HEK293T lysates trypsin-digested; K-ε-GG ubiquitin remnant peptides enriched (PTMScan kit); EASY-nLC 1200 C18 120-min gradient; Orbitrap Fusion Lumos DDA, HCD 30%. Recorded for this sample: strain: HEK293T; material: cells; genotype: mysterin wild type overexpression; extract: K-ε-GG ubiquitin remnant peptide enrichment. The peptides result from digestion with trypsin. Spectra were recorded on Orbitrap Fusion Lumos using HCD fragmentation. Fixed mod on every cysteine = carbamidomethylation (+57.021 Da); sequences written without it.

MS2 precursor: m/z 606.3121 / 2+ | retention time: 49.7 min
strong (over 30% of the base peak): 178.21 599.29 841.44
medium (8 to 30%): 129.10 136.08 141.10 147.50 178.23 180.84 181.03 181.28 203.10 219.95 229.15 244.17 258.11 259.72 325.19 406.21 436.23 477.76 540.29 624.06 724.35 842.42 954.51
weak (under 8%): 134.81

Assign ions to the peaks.
136.08: imm. Y
258.11: b3
406.21: int. K[GG]Y
436.23: y3
477.76: y6(2+)
599.29: y4
841.44: y5
954.51: y6

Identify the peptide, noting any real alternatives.
* EGALK[GG]YFNR	almost certain

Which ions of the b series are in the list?
b3.

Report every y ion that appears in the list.
y3, y4, y5 and y6.